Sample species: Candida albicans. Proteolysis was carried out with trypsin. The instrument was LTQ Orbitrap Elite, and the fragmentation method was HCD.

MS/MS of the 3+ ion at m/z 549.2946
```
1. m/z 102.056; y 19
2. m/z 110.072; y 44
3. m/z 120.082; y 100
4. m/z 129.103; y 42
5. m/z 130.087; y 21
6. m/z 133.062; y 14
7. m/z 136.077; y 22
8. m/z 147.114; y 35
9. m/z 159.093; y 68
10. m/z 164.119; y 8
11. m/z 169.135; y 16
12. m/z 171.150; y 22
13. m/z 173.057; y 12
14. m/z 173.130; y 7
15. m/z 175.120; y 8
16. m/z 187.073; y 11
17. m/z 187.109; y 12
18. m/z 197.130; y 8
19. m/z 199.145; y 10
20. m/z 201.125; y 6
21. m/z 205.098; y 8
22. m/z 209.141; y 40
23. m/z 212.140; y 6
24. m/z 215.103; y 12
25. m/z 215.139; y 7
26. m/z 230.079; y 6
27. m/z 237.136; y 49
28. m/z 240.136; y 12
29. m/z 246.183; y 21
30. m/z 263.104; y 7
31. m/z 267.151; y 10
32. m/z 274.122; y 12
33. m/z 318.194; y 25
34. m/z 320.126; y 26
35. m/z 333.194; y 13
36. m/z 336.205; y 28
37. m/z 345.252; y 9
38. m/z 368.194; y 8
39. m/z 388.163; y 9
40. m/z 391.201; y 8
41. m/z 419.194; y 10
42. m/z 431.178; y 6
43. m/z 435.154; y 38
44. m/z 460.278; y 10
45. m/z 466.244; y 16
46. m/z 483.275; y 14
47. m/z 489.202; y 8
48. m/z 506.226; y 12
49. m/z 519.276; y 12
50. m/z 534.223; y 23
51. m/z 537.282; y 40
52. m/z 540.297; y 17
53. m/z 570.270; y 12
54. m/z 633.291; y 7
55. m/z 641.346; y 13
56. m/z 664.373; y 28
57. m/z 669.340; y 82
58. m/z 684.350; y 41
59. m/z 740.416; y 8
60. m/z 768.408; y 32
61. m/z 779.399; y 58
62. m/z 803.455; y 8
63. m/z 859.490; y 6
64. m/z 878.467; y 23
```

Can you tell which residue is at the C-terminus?
Lysine [K].

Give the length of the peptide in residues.
15 amino acid residues.

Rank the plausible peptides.
HVVFGEVVDGFDVVK
Reliability: high, 99%

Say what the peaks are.
147.114 is y1 | 246.183 is y2 | 345.252 is y3 | 173.130 is y3^2+ | 460.278 is y4 | 664.373 is y6 | 779.399 is y7 | 878.467 is y8 | 237.136 is b2 | 336.205 is b3 | 483.275 is b4 | 540.297 is b5 | 669.340 is b6 | 768.408 is b7 | 129.103 is y1-H2O | 130.087 is y1-NH3 | 318.194 is b3-H2O | 209.141 is a2 | 641.346 is a6 | 740.416 is a7 | 171.150 is int. VV-CO | 173.057 is int. DG | 187.073 is int. GE | 187.109 is int. VD-CO | 199.145 is int. VV | 205.098 is int. FG | 215.103 is int. VD | 263.104 is int. FD | 320.126 is int. DGF | 419.194 is int. VDGF | 435.154 is int. DGFD | 102.056 is immonium E | 110.072 is immonium H | 120.082 is immonium F
Another precursor seems to contribute: GGDWFASFGR, 2+, precursor 550.25. Ions: 175.120 is y1 | 230.079 is b3 | 466.244 is y4 | 537.282 is y5 | 684.350 is y6